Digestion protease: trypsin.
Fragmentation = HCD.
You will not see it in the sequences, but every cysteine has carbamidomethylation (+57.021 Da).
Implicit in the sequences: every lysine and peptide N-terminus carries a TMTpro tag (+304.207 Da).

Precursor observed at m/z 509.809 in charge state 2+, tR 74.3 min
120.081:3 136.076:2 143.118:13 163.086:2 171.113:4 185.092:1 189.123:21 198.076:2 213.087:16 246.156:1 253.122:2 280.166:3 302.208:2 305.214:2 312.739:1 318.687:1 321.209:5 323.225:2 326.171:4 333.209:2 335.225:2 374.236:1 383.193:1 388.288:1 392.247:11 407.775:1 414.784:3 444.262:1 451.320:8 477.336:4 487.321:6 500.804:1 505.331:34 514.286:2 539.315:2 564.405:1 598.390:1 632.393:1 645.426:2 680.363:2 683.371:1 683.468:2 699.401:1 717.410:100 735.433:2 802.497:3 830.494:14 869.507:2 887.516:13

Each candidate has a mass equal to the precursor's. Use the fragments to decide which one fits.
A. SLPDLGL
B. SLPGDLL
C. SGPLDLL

A; SLPDLGL.

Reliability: 95%
Fragment ions: y2-H2O = 171.11; int. PD-CO = 185.09; y2 = 189.12; int. PD = 213.09; y3 = 302.21; intact tag = 305.21; int. LPD = 326.17; int. PDLG = 383.19; b1 = 392.25; a2 = 477.34; b2-H2O = 487.32; precursor-H2O 2+ = 500.80; b2 = 505.33; y5 = 514.29; b4-H2O = 699.40; b4 = 717.41; a5 = 802.50; b5 = 830.49; b6-H2O = 869.51; b6 = 887.52